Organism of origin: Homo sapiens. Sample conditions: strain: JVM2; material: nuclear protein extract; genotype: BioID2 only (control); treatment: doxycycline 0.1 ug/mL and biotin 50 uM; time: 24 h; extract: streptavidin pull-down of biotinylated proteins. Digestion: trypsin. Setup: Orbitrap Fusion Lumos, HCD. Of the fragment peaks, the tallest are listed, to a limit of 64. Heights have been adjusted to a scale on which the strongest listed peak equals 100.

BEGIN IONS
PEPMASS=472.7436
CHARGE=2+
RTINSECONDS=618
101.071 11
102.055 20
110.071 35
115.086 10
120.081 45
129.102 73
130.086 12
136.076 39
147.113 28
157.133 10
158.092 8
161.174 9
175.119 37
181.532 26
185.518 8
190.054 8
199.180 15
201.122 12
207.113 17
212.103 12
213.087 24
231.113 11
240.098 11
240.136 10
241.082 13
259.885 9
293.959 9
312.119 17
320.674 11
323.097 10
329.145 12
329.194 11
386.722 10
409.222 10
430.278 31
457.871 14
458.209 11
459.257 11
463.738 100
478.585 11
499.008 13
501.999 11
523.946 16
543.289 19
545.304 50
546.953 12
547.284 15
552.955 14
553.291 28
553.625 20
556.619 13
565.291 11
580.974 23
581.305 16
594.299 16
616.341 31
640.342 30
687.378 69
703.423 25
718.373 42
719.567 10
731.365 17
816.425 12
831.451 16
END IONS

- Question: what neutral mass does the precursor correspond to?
  With 1.00728 as the proton mass, (m/z − 1.00728) × 2 = 943.473 Da.

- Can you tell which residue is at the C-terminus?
  The residue is arginine (R).

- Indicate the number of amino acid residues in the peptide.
  A total of 9 residues.

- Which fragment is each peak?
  {"175.119": "y1", "430.278": "y4", "545.304": "y5", "616.341": "y6", "687.378": "y7", "816.425": "y8", "329.145": "b3", "158.092": "y1-17", "240.098": "b2-18", "241.082": "b2-17", "312.119": "b3-17", "101.071": "a1", "463.738": "prec-18^2+", "102.055": "imm. E"}

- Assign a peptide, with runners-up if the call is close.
  1. QEAADAALR, 99%

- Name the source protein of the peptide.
  Double-stranded RNA-specific adenosine deaminase (ADAR, P55265), residues 782 to 790.